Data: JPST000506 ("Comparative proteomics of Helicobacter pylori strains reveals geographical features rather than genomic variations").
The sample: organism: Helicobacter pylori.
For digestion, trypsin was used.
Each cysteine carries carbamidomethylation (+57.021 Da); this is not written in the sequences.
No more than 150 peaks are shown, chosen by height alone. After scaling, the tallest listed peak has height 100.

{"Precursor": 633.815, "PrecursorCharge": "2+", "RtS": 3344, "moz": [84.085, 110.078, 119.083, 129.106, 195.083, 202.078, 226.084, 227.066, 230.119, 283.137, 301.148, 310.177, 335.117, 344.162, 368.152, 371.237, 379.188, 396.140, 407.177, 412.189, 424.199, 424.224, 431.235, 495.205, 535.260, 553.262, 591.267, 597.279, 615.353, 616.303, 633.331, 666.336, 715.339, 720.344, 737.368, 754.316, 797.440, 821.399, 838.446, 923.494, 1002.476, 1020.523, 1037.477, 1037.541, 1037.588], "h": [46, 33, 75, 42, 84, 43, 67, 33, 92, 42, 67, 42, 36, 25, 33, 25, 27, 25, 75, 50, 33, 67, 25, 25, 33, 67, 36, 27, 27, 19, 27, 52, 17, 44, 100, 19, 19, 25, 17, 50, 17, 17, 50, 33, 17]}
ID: TQNSVALENYK
Match probability: 99%
Modifications: none; Formula: C54H87N15O20; Matched intensity: 34%
Annotated peaks:
b(2) 230.12
y(2) 310.18
b(3) 344.16
y(3) 424.22
y(4)-H2O 535.26
y(4) 553.26
y(5) 666.34
y(6)-NH3 720.34
y(6) 737.37
y(8) 923.49
y(9)-NH3 1020.52
y(9) 1037.54